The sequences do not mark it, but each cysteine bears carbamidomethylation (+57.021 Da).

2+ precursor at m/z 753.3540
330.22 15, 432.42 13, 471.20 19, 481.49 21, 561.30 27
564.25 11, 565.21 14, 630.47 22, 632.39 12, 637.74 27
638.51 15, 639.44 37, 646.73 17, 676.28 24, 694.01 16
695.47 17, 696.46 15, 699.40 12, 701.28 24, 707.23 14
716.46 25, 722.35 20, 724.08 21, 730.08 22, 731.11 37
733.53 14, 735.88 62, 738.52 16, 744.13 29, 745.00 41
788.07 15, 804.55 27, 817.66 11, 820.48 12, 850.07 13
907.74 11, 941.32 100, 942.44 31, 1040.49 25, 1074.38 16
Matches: {"ACAYVHQDESAVR": 0.99}
Formula: C62H96N20O22S
Theoretical neutral mass: 1504.6729 Da
Explained intensity: 31%
Backbone bonds with an ion: 6 of 12
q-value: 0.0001
Precursor neutral mass: 1504.693 Da
Order not fixed by the main ion series: A1-C2, A3-Y4, H6-Q7, S10-R13
Fragment matches:
471.20 y8²⁺
561.30 y5
565.21 b5
637.74 y11²⁺
676.28 y6
941.32 y8
942.44 y8 isotope
1040.49 y9
1074.38 b9

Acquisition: The sample: organism: Azotobacter chroococcum; strain: NCIMB 8003; material: cells. Proteins were cut into peptides with trypsin. Fragmentation: CID; instrument: Orbitrap Fusion. Fragment m/z values are accurate only to about 0.5.